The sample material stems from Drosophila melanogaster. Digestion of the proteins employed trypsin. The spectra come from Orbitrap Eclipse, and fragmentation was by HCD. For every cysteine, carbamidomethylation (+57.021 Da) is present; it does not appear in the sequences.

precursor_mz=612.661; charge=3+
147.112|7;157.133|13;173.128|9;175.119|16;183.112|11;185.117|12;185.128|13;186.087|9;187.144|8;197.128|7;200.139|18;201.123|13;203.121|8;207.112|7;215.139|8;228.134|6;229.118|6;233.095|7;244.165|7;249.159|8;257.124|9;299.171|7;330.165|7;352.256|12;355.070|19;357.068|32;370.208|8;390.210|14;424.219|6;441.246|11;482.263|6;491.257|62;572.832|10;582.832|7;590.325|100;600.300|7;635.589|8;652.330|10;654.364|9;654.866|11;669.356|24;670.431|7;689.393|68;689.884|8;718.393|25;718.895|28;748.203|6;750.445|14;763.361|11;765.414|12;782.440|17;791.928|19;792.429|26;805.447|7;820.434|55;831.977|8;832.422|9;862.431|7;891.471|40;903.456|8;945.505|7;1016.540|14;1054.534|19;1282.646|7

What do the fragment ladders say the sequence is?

With a charge of 3+, the precursor at m/z 612.661 amounts to 1834.961 Da as a neutral molecule.

Series: y; read from: C-terminus; start: water plus a proton (19.018):
y1 175.119: +156.101 = R
y3 390.210: +215.091 = a gap (could be N + T, or Q + S, in either order)
y4 491.257: +101.047 = T
y5 590.325: +99.068 = V
y6 689.393: +99.068 = V
y7 820.434: +131.041 = M
y8 891.471: +71.037 = A
y9 1054.534: +163.063 = Y
y11 1282.646: +228.112 = a gap (could be D + L/I, or E + V, or M + P, in either order)
How far from the last y ion to MH+? 553.32 = an unread stretch

Stepping through the b ions from the N-terminus, beginning from a proton (1.007):
b2 185.128: +184.121 = a gap (could be A + L/I, in either order)
b3 299.171: +114.043 = N
b4 370.208: +71.037 = A
b5 441.246: +71.038 = A
b7 669.356: +228.110 = a gap (could be D + L/I, or E + V, or M + P, in either order)
b8 782.440: +113.084 = L/I
b9 945.505: +163.065 = Y
b10 1016.540: +71.035 = A

Given the precursor mass, the b ion at 441.246 and the y ion at 1282.646 break bonds that are 113.08 apart: L/I
Given the precursor mass, the b ion at 669.356 and the y ion at 1282.646 break bonds that are 115.03 apart: D

The steps fix [184.121 Da]NAALDLYAMVVT[215.091 Da]R, where a mass stands for residues that they leave open. Leu and Ile weigh the same, so both are written L.

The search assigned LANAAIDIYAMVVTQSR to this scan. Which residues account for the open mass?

184.121 = LA (calculated 184.121)
215.091 = QS (calculated 215.091)
The peptide's calculated mass is 1834.961 Da.

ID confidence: very high
Matched peaks: 157.133 = a2 | 173.128 = VT-CO internal | 175.119 = y1 | 183.112 = VT-H2O internal | 185.128 = b2 | 186.087 = AN internal | 201.123 = VT internal | 229.118 = ID internal | 257.124 = ANA internal | 299.171 = b3 | 370.208 = b4 | 390.210 = y3 | 424.219 = b5-NH3 | 441.246 = b5 | 491.257 = y4 | 590.325 = y5 | 652.330 = b7-NH3 | 669.356 = b7 | 689.393 = y6 | 765.414 = b8-NH3 | 782.440 = b8 | 820.434 = y7 | 891.471 = y8 | 945.505 = b9 | 1016.540 = b10 | 1054.534 = y9 | 1282.646 = y11